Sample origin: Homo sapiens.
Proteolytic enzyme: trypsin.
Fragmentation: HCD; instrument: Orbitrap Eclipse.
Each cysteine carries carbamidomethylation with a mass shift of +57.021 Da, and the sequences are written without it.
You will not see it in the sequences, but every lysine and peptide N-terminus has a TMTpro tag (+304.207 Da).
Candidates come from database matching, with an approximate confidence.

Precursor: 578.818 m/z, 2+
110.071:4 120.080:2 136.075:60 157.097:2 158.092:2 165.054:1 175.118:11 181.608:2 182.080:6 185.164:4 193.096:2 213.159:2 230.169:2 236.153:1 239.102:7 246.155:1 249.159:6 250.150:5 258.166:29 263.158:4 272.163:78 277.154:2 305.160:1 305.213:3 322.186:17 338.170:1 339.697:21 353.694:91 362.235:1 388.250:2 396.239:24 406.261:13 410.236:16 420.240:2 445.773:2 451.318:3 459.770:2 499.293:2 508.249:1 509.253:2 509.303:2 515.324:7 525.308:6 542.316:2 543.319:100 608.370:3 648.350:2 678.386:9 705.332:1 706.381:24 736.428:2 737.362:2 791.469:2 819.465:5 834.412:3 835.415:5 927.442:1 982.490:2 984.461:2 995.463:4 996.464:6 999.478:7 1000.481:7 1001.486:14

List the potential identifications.
THYIVGY (0.99)

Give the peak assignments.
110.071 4 immonium H
120.080 2 unassigned
136.075 60 immonium Y
157.097 2 unassigned
158.092 2 unassigned
165.054 1 unassigned
175.118 11 unassigned
181.608 2 unassigned
182.080 6 y1
185.164 4 unassigned
193.096 2 unassigned
213.159 2 unassigned
230.169 2 unassigned
236.153 1 unassigned
239.102 7 y2
246.155 1 unassigned
249.159 6 unassigned
250.150 5 unassigned
258.166 29 unassigned
263.158 4 unassigned
272.163 78 unassigned
277.154 2 unassigned
305.160 1 unassigned
305.213 3 intact tag
322.186 17 unassigned
338.170 1 y3
339.697 21 unassigned
353.694 91 unassigned
362.235 1 unassigned
388.250 2 unassigned
396.239 24 unassigned
406.261 13 b1
410.236 16 b4^2
420.240 2 unassigned
445.773 2 unassigned
451.318 3 unassigned
459.770 2 b5^2
499.293 2 unassigned
508.249 1 unassigned
509.253 2 unassigned
509.303 2 unassigned
515.324 7 a2
525.308 6 b2-18
542.316 2 unassigned
543.319 100 b2
608.370 3 unassigned
648.350 2 unassigned
678.386 9 a3
705.332 1 unassigned
706.381 24 b3
736.428 2 unassigned
737.362 2 unassigned
791.469 2 a4
819.465 5 b4
834.412 3 unassigned
835.415 5 unassigned
927.442 1 unassigned
982.490 2 unassigned
984.461 2 unassigned
995.463 4 unassigned
996.464 6 unassigned
999.478 7 unassigned
1000.481 7 unassigned
1001.486 14 unassigned

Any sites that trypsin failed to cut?
No site was missed.

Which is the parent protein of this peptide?
Dolichyl-diphosphooligosaccharide--protein glycosyltransferase subunit 1 (RPN1, P04843), residues 328 to 334.

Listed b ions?
b1, b2, b3, b4 and b5.

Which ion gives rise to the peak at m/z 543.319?
What appears at m/z 543.319 is b2, namely the first 2 residues (TH), charge 1+.